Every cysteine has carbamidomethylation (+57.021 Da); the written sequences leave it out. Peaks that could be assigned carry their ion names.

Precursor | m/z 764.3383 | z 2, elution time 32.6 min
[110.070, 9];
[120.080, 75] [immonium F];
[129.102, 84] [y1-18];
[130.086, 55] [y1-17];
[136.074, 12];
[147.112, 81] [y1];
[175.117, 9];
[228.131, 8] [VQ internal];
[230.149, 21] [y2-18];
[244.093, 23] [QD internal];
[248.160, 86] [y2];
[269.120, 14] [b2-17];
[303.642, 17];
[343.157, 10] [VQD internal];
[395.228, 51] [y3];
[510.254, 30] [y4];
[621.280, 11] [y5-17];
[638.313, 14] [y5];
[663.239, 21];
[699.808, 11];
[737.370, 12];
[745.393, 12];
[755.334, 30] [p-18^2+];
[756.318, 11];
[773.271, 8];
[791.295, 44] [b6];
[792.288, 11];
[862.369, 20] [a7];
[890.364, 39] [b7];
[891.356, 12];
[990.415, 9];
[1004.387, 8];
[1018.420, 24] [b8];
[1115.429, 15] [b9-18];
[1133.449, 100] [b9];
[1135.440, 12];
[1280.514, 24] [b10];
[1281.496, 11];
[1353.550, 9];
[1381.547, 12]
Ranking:
1) ERCSEQ[Deamidated]VQDFTK	50%
Measured neutral mass: 1526.662 Da

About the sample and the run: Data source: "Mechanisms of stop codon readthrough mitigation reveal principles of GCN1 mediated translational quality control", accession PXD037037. Species in the dataset: Caenorhabditis elegans and Homo sapiens. The digesting enzyme was trypsin. Acquisition details: instrument Q Exactive HF, fragmentation HCD.